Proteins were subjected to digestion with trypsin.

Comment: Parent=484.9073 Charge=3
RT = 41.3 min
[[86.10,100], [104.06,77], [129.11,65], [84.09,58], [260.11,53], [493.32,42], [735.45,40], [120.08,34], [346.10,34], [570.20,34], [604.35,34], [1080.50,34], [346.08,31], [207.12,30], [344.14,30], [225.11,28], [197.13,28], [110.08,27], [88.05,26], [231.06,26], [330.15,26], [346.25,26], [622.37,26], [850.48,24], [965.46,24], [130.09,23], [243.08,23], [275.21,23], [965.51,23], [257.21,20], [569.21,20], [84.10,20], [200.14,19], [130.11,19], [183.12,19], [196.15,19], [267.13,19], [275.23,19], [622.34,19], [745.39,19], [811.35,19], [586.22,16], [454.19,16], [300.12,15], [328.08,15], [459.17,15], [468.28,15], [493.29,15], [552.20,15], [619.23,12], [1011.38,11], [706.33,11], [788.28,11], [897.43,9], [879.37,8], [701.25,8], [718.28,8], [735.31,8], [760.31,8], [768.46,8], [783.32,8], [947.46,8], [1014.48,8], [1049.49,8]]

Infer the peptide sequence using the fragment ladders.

In neutral form, the 3+ precursor at m/z 484.9073 has a mass of 1451.700 Da.

From a start of water plus a proton (19.018), the y ions read from the C-terminal end:
y2 275.21: +256.19 = a mass that would fit K + K
y3 346.25: +71.04 = A
y4 493.32: +147.07 = F
y5 622.37: +129.05 = E
y6 735.45: +113.08 = L/I
y7 850.48: +115.03 = D
y8 965.51: +115.03 = D
Step from the final y ion to the whole peptide (MH+): 487.20 = a gap, not read here

Beginning at a proton (1.007), read the b ions from the N-terminus:
b2 260.11: +259.10 = a gap, perhaps C(+57.02) + V, or M + Q
b(n) 718.28: +458.17 = a gap, not read here

Between the cleavages of b 260.11 and y 965.51, by the precursor mass: 228.09 = a gap, perhaps D + L/I, or E + V, or M + P, or N + N

Partial sequence: [gap 259.10][gap 228.09]DDLEFA[gap 256.19]. L = Leu or Ile.

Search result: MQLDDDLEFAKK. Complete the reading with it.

The gap of 259.10 is MQ, calculated 259.099.
The gap of 228.09 is LD, calculated 228.111.
The gap of 256.19 is KK, calculated 256.190.
The peptide's calculated mass is 1451.697 Da.

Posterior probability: 99%
Fragment matches:
immonium F: 120.08
y1-17: 130.09
b2-17: 243.08
b2: 260.11
y2: 275.21
y3: 346.25
int. LDDD: 459.17
y4: 493.32
b5-17: 586.22
y5-18: 604.35
y5: 622.37
b6-17: 701.25
b6: 718.28
y6: 735.45
y7: 850.48
y8: 965.51